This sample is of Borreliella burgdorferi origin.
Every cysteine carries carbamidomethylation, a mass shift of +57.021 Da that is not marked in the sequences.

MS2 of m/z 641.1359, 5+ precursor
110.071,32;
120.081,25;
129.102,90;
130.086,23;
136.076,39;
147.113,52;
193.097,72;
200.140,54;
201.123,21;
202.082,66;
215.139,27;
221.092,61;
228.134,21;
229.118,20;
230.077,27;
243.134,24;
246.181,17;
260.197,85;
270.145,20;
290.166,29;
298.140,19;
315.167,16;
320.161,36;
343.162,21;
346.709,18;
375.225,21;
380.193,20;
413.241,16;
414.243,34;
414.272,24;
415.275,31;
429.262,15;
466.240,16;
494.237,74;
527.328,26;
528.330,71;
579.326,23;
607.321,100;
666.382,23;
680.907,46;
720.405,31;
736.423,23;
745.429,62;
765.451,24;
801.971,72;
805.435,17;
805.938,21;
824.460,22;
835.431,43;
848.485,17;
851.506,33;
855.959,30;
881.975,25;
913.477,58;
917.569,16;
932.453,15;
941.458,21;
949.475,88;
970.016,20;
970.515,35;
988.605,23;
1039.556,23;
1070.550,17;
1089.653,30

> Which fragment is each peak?
147.113 -> y1; 260.197 -> y2; 375.225 -> y3; 666.382 -> y5; 765.451 -> y6; 805.435 -> y13(2+); 855.959 -> y14(2+); 913.477 -> y15(2+); 970.016 -> y16(2+); 1070.550 -> y18(2+); 243.134 -> b2; 380.193 -> b3; 494.237 -> b4; 607.321 -> b5; 720.405 -> b6; 835.431 -> b7; 949.475 -> b8; 129.102 -> y1-H2O; 130.086 -> y1-NH3; 848.485 -> y7-CH4SO; 932.453 -> b8-NH3; 466.240 -> b8-H2O(2+); 215.139 -> a2; 579.326 -> a5; 200.140 -> internal NI-CO; 201.123 -> internal LS; 202.082 -> internal SN; 228.134 -> internal NI; 229.118 -> internal ID; 230.077 -> internal DN; 315.167 -> internal NLS; 343.162 -> internal IDN; 110.071 -> imm(H); 136.076 -> imm(Y); 805.938 -> y13(2+) isotope; 970.515 -> y16(2+) isotope

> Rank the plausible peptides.
IEHNIIDNLSNLDTNLDKNLM[Oxidation]VYKDLK - secure, 99%

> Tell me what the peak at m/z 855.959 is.
m/z 855.959 is identified as y14(2+), representing the last 14 residues (TNLDKNLMVYKDLK), charge 2+.

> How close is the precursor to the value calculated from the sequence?
The theoretical m/z is 641.1350, which gives an error of +1.4 ppm.

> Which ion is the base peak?
m/z 607.321: b5, the first 5 residues (IEHNI), charge 1+.